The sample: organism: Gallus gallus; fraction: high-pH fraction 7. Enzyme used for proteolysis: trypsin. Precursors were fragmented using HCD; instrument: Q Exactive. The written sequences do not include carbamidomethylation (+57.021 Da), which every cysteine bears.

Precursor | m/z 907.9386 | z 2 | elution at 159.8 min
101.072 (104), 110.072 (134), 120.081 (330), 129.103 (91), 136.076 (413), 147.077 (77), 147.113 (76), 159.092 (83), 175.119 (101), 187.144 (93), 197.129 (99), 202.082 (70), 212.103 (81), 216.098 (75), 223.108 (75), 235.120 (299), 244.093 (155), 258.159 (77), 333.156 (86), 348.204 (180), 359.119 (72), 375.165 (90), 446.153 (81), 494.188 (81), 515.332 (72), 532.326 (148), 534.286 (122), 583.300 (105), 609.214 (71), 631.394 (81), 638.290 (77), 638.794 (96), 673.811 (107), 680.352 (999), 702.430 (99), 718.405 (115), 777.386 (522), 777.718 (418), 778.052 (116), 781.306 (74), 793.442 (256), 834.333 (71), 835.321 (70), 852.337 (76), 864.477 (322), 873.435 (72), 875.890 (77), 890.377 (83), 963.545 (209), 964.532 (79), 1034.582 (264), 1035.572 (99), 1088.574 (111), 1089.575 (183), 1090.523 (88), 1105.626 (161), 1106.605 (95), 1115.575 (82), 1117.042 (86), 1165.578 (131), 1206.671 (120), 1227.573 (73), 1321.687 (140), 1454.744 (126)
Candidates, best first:
- YSNEDTAAVALPHLWQ (0.99)
Modifications: none | Elemental formula: C82H119N21O26 | Theoretical neutral mass: 1813.8635 Da | Bonds covered: 11 of 15 | Precursor neutral mass: 1813.863 Da
Fragment matches: imm(Q) (101.072), imm(H) (110.072), imm(Y) (136.076), y1 (147.077), imm(W) (159.092), internal SN (202.082), internal NE-CO (216.098), a2 (223.108), internal PH (235.120), internal NE (244.093), y2 (333.156), internal LPH (348.204), internal NED (359.119), internal SNED (446.153), b4 (494.188), internal PHLW (534.286), y4 (583.300), b5 (609.214), y5 (680.352), b7 (781.306), y6 (793.442), b8-H2O (834.333), b8-NH3 (835.321), b8 (852.337), y7 (864.477), y8 (963.545), y9 (1034.582), y10-NH3 (1088.574), y10 (1105.626), y11 (1206.671), y12 (1321.687)